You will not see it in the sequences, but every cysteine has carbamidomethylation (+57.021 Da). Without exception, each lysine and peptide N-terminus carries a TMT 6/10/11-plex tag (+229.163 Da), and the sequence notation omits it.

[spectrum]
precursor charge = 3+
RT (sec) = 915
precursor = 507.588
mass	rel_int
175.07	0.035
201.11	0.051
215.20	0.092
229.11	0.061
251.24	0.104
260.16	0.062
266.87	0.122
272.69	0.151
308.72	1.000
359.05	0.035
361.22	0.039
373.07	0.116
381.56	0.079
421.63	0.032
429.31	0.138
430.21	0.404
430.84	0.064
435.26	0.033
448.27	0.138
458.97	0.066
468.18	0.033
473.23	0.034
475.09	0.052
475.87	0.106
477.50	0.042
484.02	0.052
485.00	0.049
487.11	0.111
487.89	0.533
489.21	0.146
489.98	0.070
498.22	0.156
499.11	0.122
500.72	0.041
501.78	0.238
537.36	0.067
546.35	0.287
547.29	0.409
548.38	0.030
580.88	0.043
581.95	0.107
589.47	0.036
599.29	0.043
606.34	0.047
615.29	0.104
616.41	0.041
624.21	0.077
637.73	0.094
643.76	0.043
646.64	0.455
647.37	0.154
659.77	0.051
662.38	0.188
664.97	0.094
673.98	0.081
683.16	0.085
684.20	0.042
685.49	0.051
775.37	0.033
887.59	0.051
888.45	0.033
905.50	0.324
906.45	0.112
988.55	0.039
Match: RDDQDDVSSVR
Probability correct: 99%
Elemental formula: C57[13C]4H102N19[15N]O25
Calculated monoisotopic mass: 1519.7430 Da
Share of listed intensity explained: 49%
Bond coverage: 8 of 10
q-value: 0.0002
From protein: La-related protein 1B (LARP1B, Q659C4)
Residues: 128-138
Taxon: Homo sapiens
Annotated peaks:
175.07 y1
361.22 y3
448.27 y4
547.29 y5
662.38 y6
905.50 y8
251.24 b2^2
308.72 b3^2
373.07 b4^2
430.21 b5^2
487.89 b6^2
537.36 b7^2
580.88 b8^2
673.98 b10^2
599.29 b3-NH3
615.29 b9-H2O^2
664.97 b10-H2O^2
548.38 y5 iso1
906.45 y8 iso1

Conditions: The analysed material came from Homo sapiens. Sample details: fraction: 2. Digested with trypsin. Recorded with CID fragmentation (instrument: Orbitrap Fusion Lumos). The fragment scans are low resolution (about ±0.5 m/z).